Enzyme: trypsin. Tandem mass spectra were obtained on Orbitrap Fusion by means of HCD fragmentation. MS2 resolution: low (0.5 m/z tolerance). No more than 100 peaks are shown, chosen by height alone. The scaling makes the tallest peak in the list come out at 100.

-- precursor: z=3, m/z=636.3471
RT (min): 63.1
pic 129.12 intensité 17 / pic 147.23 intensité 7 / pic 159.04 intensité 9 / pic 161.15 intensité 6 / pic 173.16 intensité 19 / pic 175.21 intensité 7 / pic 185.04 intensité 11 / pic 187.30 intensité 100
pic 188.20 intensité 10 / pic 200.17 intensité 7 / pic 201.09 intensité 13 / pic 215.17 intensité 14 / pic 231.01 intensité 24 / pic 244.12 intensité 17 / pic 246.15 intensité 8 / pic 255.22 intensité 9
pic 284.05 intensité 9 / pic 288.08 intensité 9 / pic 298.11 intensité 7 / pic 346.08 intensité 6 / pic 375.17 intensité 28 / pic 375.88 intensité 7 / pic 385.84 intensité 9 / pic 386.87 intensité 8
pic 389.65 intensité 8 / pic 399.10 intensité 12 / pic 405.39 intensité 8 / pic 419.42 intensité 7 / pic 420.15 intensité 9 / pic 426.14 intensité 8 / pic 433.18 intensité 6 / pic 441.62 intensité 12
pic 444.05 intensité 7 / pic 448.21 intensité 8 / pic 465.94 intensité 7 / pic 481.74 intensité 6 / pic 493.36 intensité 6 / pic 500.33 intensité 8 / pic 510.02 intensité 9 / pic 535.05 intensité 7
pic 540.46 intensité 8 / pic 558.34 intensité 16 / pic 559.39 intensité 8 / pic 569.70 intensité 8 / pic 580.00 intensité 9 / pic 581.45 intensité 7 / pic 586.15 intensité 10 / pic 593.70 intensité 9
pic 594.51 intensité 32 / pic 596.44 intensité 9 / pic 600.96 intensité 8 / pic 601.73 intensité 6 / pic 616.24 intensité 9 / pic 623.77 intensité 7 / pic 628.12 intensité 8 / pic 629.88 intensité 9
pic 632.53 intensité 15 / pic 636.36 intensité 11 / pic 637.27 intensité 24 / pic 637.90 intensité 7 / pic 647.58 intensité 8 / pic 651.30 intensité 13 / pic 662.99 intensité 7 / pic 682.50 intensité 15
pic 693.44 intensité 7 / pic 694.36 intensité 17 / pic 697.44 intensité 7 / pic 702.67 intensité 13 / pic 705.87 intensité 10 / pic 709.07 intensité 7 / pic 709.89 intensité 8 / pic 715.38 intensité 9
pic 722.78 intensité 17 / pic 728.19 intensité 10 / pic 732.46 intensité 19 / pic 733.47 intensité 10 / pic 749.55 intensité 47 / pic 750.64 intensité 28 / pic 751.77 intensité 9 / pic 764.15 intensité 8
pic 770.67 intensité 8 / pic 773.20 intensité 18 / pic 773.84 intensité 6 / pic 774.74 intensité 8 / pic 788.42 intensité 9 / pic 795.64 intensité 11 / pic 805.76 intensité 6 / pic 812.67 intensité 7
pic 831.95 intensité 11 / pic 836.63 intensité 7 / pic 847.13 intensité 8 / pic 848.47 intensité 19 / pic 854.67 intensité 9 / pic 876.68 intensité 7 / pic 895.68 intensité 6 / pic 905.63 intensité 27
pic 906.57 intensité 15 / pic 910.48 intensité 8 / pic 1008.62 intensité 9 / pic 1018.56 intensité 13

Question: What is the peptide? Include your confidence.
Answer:
1. TITEVSEELGVPQHVLR (confident, 99%)

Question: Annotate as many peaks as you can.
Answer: 175.21: y1, 187.30: a2, 215.17: b2, 288.08: y2 or a3, 298.11: b3-H2O, 510.02: y9++, 580.00: b11++, 682.50: y12++, 749.55: y6, 750.64: y6 M+1, 847.13: y15++, 848.47: y7, 905.63: y8, 906.57: y8 M+1, 1018.56: y9